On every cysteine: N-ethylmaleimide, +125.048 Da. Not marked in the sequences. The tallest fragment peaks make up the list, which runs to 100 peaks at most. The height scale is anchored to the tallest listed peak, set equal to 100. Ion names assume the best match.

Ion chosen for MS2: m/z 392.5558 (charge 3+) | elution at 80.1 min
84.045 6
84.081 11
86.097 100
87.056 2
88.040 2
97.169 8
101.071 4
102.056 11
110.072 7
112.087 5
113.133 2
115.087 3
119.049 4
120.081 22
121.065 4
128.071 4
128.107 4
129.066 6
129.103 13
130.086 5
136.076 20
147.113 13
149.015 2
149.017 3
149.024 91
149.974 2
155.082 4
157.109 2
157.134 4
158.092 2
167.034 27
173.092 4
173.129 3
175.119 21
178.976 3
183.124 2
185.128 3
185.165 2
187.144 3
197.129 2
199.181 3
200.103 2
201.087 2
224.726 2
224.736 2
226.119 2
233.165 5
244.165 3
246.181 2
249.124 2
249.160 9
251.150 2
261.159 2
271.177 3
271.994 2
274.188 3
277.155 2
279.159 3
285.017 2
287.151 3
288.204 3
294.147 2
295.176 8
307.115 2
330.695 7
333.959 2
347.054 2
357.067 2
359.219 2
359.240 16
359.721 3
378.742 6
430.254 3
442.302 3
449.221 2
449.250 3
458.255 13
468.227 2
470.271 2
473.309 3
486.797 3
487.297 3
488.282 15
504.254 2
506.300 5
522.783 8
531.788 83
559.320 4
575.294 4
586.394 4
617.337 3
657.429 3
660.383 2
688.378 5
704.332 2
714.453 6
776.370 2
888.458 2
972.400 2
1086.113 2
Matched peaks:
86.097: Imm-L/I
531.788: y9²⁺
120.081: Imm-F
175.119: y1
359.240: y3
488.282: y4
458.255: y8²⁺
102.056: Imm-E
522.783: y9-H2O²⁺
84.045: Imm-E-H2O
688.378: b6
112.087: Imm-R-NH3
233.165: a2
157.134: AI-CO internal
559.320: y5
173.092: EA-CO internal
288.204: y2
617.337: b5
449.250: y8-H2O²⁺
271.177: y2-NH3
185.128: AI internal
504.254: FREA internal
660.383: a6
157.109: y1-H2O
261.159: b2
470.271: y4-H2O
201.087: EA internal
888.458: b8
158.092: y1-NH3
Peptide: IFREAAEAIR
Confidence: 0.99
Mods: none
Formula: C52H86N16O15
Theoretical neutral mass: 1174.6459 Da
Error: -0.2 ppm
Bonds covered: 7 of 9
Precursor neutral mass: 1174.646 Da
Order taken from the database: R3-A5

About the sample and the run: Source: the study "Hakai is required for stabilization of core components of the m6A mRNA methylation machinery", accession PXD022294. The sample was taken from Drosophila melanogaster. Proteolysis: trypsin. For these measurements the instrument was Q Exactive Plus and fragmentation was done by HCD.